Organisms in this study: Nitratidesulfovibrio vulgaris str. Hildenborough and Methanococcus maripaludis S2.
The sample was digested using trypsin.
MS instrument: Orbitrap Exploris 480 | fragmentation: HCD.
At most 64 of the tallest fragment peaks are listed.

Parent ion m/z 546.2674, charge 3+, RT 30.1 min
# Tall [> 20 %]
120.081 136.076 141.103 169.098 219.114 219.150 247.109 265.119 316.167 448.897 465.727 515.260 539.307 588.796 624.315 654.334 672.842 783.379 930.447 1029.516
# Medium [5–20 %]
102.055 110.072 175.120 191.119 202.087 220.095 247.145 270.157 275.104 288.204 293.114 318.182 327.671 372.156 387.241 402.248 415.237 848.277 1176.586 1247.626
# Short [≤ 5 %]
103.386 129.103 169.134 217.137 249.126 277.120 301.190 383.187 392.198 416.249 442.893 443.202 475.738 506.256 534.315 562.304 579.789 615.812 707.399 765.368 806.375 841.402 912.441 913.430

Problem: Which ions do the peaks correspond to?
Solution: {"y1 +R": 175.12, "y2 +I": 288.20, "y3 +N": 402.25, "y4 +H": 539.31, "y4^2+": 270.16, "y5 +D": 654.33, "y5^2+": 327.67, "y6 +E": 783.38, "y7 +F": 930.45, "y7^2+": 465.73, "y8 +V": 1029.52, "y8^2+": 515.26, "y9 +F": 1176.59, "y9^2+": 588.80, "y10 +A": 1247.63, "y10^2+": 624.32, "y11^2+ +P": 672.84, "y11^3+": 448.90, "b2 +EY": 293.11, "y6-H2O": 765.37, "y6-H2O^2+": 383.19, "y7-H2O": 912.44, "y8-H2O^2+": 506.26, "y9-H2O^2+": 579.79, "b2-H2O": 275.10, "b3-H2O": 372.16, "a1": 102.06, "a2": 265.12, "int PA-CO": 141.10, "int PA": 169.10, "int AF-CO": 191.12, "int AF": 219.11, "int FV-CO": 219.15, "int FV": 247.15, "int FE-CO": 249.13, "int FE": 277.12, "int PAF": 316.17, "int AFV": 318.18, "int PAFV": 415.24, "int PAFVF": 562.30, "imm(H)": 110.07, "imm(F)": 120.08, "imm(Y)": 136.08}

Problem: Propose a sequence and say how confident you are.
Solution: EYPAFVFEDHNIR (secure, 99%)